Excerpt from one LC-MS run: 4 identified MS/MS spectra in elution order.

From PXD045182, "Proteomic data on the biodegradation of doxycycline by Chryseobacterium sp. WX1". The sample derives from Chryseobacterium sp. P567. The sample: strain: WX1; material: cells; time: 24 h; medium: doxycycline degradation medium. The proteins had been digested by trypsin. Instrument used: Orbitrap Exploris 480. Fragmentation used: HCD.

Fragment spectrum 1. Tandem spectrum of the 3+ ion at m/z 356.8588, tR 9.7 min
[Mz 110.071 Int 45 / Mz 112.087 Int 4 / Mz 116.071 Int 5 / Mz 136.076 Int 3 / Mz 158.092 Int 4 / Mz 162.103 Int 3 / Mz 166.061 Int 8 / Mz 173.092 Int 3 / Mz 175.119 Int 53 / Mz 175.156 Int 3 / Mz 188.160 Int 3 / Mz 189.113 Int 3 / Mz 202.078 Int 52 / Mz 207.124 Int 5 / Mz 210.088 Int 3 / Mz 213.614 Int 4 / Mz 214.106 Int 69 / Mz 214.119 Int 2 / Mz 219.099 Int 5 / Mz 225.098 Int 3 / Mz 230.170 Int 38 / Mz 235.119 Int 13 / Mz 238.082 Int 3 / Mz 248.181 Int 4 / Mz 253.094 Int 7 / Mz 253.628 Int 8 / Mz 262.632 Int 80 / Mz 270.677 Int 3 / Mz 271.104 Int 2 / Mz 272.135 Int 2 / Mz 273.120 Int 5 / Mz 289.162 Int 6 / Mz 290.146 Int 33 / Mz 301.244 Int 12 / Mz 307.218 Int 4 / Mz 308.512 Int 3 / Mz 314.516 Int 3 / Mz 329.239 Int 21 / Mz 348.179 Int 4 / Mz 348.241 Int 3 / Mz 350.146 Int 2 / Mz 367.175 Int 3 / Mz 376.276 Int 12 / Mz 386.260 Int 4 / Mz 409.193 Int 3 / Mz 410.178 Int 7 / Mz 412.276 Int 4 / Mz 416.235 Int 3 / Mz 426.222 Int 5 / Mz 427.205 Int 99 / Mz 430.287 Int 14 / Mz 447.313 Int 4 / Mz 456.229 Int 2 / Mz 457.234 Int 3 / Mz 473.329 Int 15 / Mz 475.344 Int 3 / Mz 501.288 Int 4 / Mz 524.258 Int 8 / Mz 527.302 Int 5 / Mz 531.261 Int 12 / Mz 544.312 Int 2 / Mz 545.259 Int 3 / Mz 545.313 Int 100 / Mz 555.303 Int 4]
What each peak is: b_3 = 545.313, y_3 = 427.205, y_4 2+ = 262.632, y_3 2+ = 214.106, y_1 = 175.119, imm H = 110.071, whole tag = 230.170, y_2 = 290.146, b_1 = 329.239, b_2 = 430.287, int PH = 235.119, a_1 = 301.244, y_4 = 524.258, y_4-H2O 2+ = 253.628, int HD = 253.094, y_3-NH3 = 410.178, int PH-CO = 207.124, b_3-H2O = 527.302, y_2-NH3 = 273.120, y_1-NH3 = 158.092, b_2-H2O = 412.276, imm R-NH3 = 112.087, y_3-H2O = 409.193, int HD-CO = 225.098, y_2-H2O = 272.135, int DPH = 350.146
Likeliest peptide: [TMT6plex]-VTDPHDR (good)
Theoretical neutral mass: 1067.5563 Da
Explained intensity: 75%
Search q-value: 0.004
Order taken from the database: none

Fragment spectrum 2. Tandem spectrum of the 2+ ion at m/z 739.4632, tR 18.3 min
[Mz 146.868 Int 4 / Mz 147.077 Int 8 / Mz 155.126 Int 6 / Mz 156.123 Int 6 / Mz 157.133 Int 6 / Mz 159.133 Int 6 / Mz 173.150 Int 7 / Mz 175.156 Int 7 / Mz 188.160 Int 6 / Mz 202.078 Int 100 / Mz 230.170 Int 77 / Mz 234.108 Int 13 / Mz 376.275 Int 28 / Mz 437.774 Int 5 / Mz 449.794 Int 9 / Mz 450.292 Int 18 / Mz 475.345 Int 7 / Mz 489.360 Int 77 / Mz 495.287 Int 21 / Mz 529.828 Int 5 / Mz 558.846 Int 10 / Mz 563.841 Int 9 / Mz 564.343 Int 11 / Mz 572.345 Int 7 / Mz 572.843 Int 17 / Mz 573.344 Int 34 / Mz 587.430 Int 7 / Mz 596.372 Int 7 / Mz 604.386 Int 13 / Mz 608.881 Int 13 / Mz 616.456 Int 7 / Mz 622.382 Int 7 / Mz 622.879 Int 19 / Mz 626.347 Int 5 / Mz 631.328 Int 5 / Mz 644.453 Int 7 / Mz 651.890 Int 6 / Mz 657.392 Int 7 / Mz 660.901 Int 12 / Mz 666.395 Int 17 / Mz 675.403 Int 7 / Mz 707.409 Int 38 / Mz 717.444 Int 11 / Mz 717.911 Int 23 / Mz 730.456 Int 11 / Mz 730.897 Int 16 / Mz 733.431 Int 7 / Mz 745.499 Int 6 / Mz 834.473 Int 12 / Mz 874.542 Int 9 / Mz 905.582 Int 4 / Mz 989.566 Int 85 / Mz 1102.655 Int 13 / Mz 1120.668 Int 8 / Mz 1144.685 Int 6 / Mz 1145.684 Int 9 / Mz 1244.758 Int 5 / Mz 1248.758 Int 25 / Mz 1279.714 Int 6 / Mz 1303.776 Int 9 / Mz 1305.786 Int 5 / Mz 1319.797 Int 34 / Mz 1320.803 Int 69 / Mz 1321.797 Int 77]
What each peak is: b_5 = 989.566, whole tag = 230.170, y_2 = 489.360, y_1 = 376.275, b_5 2+ = 495.287, b_6 = 1102.655, y_3 = 604.386, y_5 = 834.473, prec-H2O 2+ = 730.456, b_4 = 874.542, y_6 2+ = 596.372, b_2 = 644.453, y_4 = 733.431, a_2 = 616.456, b_3 = 745.499, b_4 2+ = 437.774
Likeliest peptide: [TMT6plex]-GK[TMT6plex]TEDLK[TMT6plex] (good)
Theoretical neutral mass: 1476.9120 Da
Explained intensity: 34%
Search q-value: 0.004
Protein: Succinate CoA transferase (EU348_15530, A0A411DQ81)
Location: 52-58
Order taken from the database: none

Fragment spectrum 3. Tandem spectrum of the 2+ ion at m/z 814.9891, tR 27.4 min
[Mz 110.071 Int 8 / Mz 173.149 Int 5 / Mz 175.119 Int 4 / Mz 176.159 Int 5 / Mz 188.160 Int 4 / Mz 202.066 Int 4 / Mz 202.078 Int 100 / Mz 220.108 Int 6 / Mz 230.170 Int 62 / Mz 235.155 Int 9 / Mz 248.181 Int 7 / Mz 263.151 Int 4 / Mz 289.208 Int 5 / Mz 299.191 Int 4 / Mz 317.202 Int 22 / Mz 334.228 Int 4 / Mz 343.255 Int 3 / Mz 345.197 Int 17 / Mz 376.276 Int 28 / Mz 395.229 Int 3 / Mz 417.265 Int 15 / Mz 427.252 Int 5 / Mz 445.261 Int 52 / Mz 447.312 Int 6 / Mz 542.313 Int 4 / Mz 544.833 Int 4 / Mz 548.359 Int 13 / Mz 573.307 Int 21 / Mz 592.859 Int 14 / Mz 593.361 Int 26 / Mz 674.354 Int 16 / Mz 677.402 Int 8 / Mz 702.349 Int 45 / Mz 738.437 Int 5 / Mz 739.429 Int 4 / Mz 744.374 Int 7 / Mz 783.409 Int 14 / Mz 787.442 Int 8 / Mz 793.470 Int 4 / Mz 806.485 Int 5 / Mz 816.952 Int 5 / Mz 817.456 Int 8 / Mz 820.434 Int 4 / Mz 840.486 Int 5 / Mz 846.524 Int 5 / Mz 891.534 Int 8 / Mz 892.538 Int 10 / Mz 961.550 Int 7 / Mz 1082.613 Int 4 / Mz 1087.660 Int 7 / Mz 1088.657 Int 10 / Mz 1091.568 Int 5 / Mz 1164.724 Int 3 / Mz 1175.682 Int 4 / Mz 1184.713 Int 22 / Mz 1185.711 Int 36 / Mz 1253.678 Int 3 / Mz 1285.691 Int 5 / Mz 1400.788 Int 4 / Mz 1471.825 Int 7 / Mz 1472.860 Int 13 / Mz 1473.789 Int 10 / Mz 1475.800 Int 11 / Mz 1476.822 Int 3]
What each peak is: whole tag = 230.170, b_2 = 445.261, y_1 = 376.276, y_9 = 1184.713, b_1 = 317.202, a_2 = 417.265, y_9 2+ = 592.859, y_3 = 548.359, y_8 13C = 1088.657, y_6 13C = 892.538, y_4 = 677.402, y_6 = 891.534, y_8 = 1087.660, y_2 = 447.312, b_2-H2O = 427.252, a_1 = 289.208, b_5 = 738.437, b_3 = 542.313, int PPVT = 395.229
Likeliest peptide: [TMT6plex]-SQPPVTIETAK[TMT6plex] (good)
Theoretical neutral mass: 1627.9551 Da
Explained intensity: 38%
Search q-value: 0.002
Protein: C-type cytochrome (EU348_13255, A0A411DP69)
Location: 169-179
Order taken from the database: P4-V5, T6-I7

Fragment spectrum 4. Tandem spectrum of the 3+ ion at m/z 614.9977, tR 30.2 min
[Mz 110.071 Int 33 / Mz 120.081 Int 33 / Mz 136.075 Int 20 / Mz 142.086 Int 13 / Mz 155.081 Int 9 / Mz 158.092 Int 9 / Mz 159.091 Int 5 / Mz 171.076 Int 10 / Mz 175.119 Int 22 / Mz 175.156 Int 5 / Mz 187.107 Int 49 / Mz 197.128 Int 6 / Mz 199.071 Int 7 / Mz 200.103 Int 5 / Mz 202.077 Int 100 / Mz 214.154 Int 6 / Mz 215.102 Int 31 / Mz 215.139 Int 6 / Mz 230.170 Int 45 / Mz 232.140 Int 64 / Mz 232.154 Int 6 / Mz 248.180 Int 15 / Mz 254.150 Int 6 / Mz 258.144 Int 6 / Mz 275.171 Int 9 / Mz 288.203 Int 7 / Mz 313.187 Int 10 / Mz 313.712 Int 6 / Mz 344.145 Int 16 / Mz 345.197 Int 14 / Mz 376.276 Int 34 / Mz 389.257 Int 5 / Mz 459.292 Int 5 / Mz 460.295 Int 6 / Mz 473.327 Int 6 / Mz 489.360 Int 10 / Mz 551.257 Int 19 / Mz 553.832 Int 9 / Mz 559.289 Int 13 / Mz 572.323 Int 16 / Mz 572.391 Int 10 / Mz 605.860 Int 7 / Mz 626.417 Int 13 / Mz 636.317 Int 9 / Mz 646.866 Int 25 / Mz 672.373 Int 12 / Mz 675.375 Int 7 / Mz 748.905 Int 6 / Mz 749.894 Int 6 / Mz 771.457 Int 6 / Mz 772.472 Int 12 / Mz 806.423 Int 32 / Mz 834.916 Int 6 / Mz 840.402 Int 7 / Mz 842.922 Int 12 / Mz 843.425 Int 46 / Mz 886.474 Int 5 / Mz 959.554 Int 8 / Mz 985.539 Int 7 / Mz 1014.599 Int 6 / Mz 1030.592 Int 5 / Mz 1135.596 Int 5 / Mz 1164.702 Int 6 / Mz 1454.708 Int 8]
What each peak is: y_2 = 232.140, whole tag = 230.170, imm F = 120.081, b_11 2+ = 806.423, b_8 2+ = 646.866, y_1 = 175.119, y_5 = 551.257, b_1 = 345.197, y_1-NH3 = 158.092, b_6 2+ = 553.832, b_4 = 636.317, b_9 2+ = 675.375, b_10 2+ = 748.905, y_12 2+ = 749.894, int SGI = 258.144
Likeliest peptide: [TMT6plex]-DFSGIK[TMT6plex]ADGFDGR (good)
Theoretical neutral mass: 1841.9678 Da
Explained intensity: 32%
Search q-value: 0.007
Order taken from the database: F2-G4, I5-K6, A7-D8